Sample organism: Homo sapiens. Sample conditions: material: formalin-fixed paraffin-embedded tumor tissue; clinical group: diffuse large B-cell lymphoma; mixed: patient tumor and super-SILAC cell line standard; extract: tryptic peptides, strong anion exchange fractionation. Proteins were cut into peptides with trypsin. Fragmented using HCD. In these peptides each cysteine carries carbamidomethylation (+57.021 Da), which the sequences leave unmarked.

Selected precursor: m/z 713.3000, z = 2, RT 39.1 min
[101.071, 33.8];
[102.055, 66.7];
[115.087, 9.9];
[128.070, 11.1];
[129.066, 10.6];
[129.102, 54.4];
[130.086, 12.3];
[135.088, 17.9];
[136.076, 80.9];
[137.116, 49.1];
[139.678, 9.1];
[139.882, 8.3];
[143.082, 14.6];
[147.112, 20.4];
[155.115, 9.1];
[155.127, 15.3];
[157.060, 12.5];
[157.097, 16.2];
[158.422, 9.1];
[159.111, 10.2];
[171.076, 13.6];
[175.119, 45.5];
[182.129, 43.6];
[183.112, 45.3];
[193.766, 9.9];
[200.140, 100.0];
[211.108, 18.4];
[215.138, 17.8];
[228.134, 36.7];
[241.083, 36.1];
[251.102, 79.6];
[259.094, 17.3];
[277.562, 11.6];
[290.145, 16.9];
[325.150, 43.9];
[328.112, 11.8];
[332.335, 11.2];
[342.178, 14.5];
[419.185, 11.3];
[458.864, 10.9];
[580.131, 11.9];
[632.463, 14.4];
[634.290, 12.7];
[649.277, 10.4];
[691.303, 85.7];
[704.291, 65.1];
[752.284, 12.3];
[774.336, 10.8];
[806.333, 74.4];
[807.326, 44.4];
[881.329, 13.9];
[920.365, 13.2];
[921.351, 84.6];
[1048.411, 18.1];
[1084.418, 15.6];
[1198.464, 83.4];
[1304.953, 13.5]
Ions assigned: 175.119 is y1, 290.145 is y2, 419.185 is y3, 634.290 is y5, 691.303 is y6, 806.333 is y7, 921.351 is y8, 1084.418 is y9, 1198.464 is y10, 649.277 is y11++, 228.134 is b2, 342.178 is b3, 211.108 is b2-NH3, 325.150 is b3-NH3, 101.071 is a1, 200.140 is a2, 704.291 is parent-H2O++, 102.055 is imm. E, 136.076 is imm. Y
Best match: QVNYN(+0.98)DGSQEDR
Match confidence: 99%
Runners-up: none found
Elemental formula: C56H84N18O26
Precursor error: +3.5 ppm
Share of listed intensity explained: 55%
Cleavages seen: 10 of 11
Protein match: Chromodomain-helicase-DNA-binding protein 4 (CHD4, Q14839)
Residues: 1342-1353
Precursor neutral mass: 1424.585 Da